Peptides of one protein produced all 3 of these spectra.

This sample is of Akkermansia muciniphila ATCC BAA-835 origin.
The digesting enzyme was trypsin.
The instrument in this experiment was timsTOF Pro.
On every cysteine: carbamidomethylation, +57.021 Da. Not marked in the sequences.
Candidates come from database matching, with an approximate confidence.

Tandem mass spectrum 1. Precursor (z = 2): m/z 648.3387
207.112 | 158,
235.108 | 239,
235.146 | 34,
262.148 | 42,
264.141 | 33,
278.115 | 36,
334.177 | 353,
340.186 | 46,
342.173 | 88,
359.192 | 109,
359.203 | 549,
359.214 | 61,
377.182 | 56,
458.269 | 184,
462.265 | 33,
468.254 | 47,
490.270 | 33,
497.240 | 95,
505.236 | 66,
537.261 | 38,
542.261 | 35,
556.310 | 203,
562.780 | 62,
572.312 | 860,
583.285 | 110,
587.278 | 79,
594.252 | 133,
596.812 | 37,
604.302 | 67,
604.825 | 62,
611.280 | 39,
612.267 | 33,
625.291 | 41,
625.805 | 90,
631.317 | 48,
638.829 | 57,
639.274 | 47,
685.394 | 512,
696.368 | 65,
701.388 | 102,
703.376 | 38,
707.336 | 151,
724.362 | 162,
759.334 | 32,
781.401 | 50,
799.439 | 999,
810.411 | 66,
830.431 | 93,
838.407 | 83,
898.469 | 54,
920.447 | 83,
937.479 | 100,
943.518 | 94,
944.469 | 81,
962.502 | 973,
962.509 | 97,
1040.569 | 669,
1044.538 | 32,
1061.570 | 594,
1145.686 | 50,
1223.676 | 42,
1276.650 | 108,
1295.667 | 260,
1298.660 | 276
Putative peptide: SFVYNLNVPSR
Reliability: almost certain
Identified fragments:
207.112 | 158 "a2",
235.108 | 239 "b2",
235.146 | 34 "unknown",
262.148 | 42 "y2",
264.141 | 33 "unknown",
278.115 | 36 "int. YN",
334.177 | 353 "b3",
340.186 | 46 "unknown",
342.173 | 88 "y3-NH3",
359.192 | 109 "unknown",
359.203 | 549 "y3",
359.214 | 61 "unknown",
377.182 | 56 "int. VYN",
458.269 | 184 "y4",
462.265 | 33 "unknown",
468.254 | 47 "unknown",
490.270 | 33 "unknown",
497.240 | 95 "b4",
505.236 | 66 "int. YNLN",
537.261 | 38 "unknown",
542.261 | 35 "unknown",
556.310 | 203 "unknown",
562.780 | 62 "unknown",
572.312 | 860 "y5",
583.285 | 110 "a5",
587.278 | 79 "unknown",
594.252 | 133 "b5-NH3",
596.812 | 37 "unknown",
604.302 | 67 "unknown",
604.825 | 62 "y10^2",
611.280 | 39 "b5",
612.267 | 33 "unknown",
625.291 | 41 "unknown",
625.805 | 90 "unknown",
631.317 | 48 "unknown",
638.829 | 57 "unknown",
639.274 | 47 "unknown",
685.394 | 512 "y6",
696.368 | 65 "a6",
701.388 | 102 "unknown",
703.376 | 38 "unknown",
707.336 | 151 "b6-NH3",
724.362 | 162 "b6",
759.334 | 32 "unknown",
781.401 | 50 "unknown",
799.439 | 999 "y7",
810.411 | 66 "a7",
830.431 | 93 "unknown",
838.407 | 83 "b7",
898.469 | 54 "unknown",
920.447 | 83 "b8-NH3",
937.479 | 100 "b8",
943.518 | 94 "unknown",
944.469 | 81 "unknown",
962.502 | 973 "y8",
962.509 | 97 "unknown",
1040.569 | 669 "unknown",
1044.538 | 32 "y9-NH3",
1061.570 | 594 "y9",
1145.686 | 50 "unknown",
1223.676 | 42 "unknown",
1276.650 | 108 "unknown",
1295.667 | 260 "prec",
1298.660 | 276 "unknown"
Probable co-eluting peptide: ALAPLEEQGVLR, 2+, precursor 648.37. Ions: y6 701.388, y7 830.431, y8 943.518, y9 1040.569

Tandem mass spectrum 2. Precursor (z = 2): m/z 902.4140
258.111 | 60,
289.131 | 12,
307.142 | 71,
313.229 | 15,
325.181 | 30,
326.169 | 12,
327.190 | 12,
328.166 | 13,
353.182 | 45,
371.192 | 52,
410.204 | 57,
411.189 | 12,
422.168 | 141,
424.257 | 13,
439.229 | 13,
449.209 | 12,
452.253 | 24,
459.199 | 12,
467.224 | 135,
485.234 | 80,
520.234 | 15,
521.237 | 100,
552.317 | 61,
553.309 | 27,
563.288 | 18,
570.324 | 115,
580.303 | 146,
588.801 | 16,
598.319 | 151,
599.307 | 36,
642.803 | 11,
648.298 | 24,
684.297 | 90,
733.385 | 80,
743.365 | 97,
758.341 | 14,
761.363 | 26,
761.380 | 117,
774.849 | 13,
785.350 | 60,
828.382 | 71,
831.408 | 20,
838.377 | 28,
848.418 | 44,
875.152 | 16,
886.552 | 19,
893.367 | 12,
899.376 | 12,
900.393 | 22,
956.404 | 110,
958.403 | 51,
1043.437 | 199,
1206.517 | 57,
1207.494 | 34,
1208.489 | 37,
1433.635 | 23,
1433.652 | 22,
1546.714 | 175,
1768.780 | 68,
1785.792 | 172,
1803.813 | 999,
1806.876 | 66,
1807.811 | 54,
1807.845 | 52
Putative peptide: EQLGGLYSGNTYVDCK
Reliability: almost certain
Identified fragments:
258.111 | 60 "b2",
289.131 | 12 "y2-H2O",
307.142 | 71 "y2",
313.229 | 15 "unknown",
325.181 | 30 "unknown",
326.169 | 12 "unknown",
327.190 | 12 "unknown",
328.166 | 13 "unknown",
353.182 | 45 "b3-H2O",
371.192 | 52 "b3",
410.204 | 57 "b4-H2O",
411.189 | 12 "b4-NH3",
422.168 | 141 "y3",
424.257 | 13 "unknown",
439.229 | 13 "unknown",
449.209 | 12 "unknown",
452.253 | 24 "unknown",
459.199 | 12 "unknown",
467.224 | 135 "b5-H2O",
485.234 | 80 "b5",
520.234 | 15 "unknown",
521.237 | 100 "y4",
552.317 | 61 "unknown",
553.309 | 27 "unknown",
563.288 | 18 "unknown",
570.324 | 115 "a6",
580.303 | 146 "b6-H2O",
588.801 | 16 "unknown",
598.319 | 151 "b6",
599.307 | 36 "unknown",
642.803 | 11 "unknown",
648.298 | 24 "unknown",
684.297 | 90 "y5",
733.385 | 80 "a7",
743.365 | 97 "b7-H2O",
758.341 | 14 "unknown",
761.363 | 26 "unknown",
761.380 | 117 "b7",
774.849 | 13 "unknown",
785.350 | 60 "y6",
828.382 | 71 "unknown",
831.408 | 20 "unknown",
838.377 | 28 "unknown",
848.418 | 44 "b8",
875.152 | 16 "unknown",
886.552 | 19 "unknown",
893.367 | 12 "unknown",
899.376 | 12 "y7",
900.393 | 22 "unknown",
956.404 | 110 "y8",
958.403 | 51 "unknown",
1043.437 | 199 "y9",
1206.517 | 57 "y10",
1207.494 | 34 "unknown",
1208.489 | 37 "unknown",
1433.635 | 23 "y13",
1433.652 | 22 "unknown",
1546.714 | 175 "y14",
1768.780 | 68 "unknown",
1785.792 | 172 "unknown",
1803.813 | 999 "prec",
1806.876 | 66 "unknown",
1807.811 | 54 "unknown",
1807.845 | 52 "unknown"

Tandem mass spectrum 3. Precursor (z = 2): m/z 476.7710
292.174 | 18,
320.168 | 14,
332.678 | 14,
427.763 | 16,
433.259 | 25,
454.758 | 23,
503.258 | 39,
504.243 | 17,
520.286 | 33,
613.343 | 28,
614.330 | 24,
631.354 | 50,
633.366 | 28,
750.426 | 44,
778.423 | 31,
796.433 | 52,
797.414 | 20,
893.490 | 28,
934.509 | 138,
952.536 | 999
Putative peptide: RYLPTFR
Reliability: almost certain
Identified fragments:
292.174 | 18 "a2",
320.168 | 14 "b2",
332.678 | 14 "unknown",
427.763 | 16 "unknown",
433.259 | 25 "b3",
454.758 | 23 "unknown",
503.258 | 39 "y4-NH3",
504.243 | 17 "unknown",
520.286 | 33 "y4",
613.343 | 28 "b5-H2O",
614.330 | 24 "b5-NH3",
631.354 | 50 "b5",
633.366 | 28 "y5",
750.426 | 44 "a6",
778.423 | 31 "b6",
796.433 | 52 "y6",
797.414 | 20 "unknown",
893.490 | 28 "unknown",
934.509 | 138 "unknown",
952.536 | 999 "prec"

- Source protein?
  Anaerobic ribonucleoside-triphosphate reductase (Amuc_0862, B2UQG0).

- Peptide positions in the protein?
  EQLGGLYSGNTYVDCK (90-105), SFVYNLNVPSR (254-264), RYLPTFR (500-506).

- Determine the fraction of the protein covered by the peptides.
  The sequence coverage is 34 of 698 residues, equal to 5%.